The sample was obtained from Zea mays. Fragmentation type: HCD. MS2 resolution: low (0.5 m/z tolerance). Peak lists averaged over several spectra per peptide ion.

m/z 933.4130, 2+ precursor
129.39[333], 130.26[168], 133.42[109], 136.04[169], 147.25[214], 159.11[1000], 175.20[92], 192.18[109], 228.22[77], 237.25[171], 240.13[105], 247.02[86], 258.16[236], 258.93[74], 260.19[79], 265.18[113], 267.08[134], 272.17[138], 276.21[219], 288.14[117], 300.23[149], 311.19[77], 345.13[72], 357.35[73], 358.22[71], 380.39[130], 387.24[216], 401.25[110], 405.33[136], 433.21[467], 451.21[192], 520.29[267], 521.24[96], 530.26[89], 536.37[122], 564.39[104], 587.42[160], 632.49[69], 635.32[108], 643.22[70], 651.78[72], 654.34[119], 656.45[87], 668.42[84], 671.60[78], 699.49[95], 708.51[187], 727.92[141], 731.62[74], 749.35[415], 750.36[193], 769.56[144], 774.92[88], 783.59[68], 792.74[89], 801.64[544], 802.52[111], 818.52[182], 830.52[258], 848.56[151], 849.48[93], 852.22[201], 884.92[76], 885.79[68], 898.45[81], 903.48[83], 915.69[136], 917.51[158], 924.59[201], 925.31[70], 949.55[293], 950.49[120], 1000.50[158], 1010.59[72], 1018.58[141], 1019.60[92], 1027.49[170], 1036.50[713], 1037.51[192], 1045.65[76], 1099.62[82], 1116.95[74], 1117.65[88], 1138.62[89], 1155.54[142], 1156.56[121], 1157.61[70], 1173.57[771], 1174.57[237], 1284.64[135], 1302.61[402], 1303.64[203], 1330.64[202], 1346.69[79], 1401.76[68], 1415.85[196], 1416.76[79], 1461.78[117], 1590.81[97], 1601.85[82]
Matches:
1. YTWLEHSTVNDDEEK	0.99
Mods: none
Elemental formula: C81H116N20O31
Bond coverage: 13 of 14
Residues whose order the peaks leave open: Y1-T2
Peak identities:
159.11	W immonium
1173.57	y10
1036.50	y9
801.64	y13^2+
433.21	b3-H2O
749.35	y6
1302.61	y11
949.55	y8
520.29	y4
830.52	b6
1174.57	y10 iso1
258.16	y2-H2O
276.21	y2
387.24	y3-H2O
147.25	y1
1303.64	y11 iso1
924.59	prec-H2O^2+
750.36	y6 iso1
451.21	b3
1037.51	y9 iso1
708.51	y12^2+
237.25	a2
587.42	y10^2+
917.51	b7
1000.50	b8-H2O
848.56	y7
1155.54	y10-H2O
1018.58	b8
405.33	y3
1284.64	y11-H2O
536.37	a4
950.49	y8 iso1
1461.78	b12
265.18	b2
635.32	y5
564.39	b4
1590.81	b13
521.24	y4 iso1
849.48	y7 iso1
1019.60	b8 iso1
1117.65	b9
1099.62	b9-H2O
1601.85	y13
1346.69	b11
731.62	b12^2+
651.78	y11^2+